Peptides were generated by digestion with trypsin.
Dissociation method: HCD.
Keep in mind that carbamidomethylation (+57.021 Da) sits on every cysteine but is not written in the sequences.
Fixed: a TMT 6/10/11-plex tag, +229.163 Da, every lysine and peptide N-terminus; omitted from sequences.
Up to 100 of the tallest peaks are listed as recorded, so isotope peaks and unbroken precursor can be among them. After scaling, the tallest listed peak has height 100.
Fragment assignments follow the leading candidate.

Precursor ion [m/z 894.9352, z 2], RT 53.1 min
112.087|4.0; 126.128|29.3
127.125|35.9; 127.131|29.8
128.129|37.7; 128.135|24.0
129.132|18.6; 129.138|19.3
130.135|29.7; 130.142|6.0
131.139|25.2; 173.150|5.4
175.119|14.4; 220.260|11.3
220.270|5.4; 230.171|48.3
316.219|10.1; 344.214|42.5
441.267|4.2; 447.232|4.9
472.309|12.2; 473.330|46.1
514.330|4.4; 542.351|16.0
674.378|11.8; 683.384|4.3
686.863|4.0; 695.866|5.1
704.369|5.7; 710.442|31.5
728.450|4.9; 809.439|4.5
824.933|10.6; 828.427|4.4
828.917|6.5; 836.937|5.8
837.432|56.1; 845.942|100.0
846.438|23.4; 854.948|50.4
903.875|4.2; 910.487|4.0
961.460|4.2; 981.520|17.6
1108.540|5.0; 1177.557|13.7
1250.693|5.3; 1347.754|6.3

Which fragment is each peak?
112.087	imm R-NH3
126.128	reporter ion
127.125	reporter ion
127.131	reporter ion
128.129	reporter ion
128.135	reporter ion
129.132	reporter ion
129.138	reporter ion
130.135	reporter ion
130.142	reporter ion
131.139	reporter ion
175.119	y1
230.171	tag ion
447.232	y4
514.330	b2
686.863	b10-H3PO4²⁺
704.369	y7
845.942	precursor-H3PO4²⁺
846.438	precursor-H3PO4²⁺ iso1
1108.540	y10
1177.557	y11-H3PO4

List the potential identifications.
{"QRS(ph)FQESLGQGSR": 0.95}

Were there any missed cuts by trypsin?
No cut occurred after R2, so the count is 1.

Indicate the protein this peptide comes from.
Prickle-like protein 2 (Prickle2, Q80Y24), residues 730 to 742.

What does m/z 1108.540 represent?
The annotation at m/z 1108.540 is y10, which stands for the last 10 residues (FQESLGQGSR), charge 1+.

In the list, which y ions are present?
y1, y4, y7 and y10.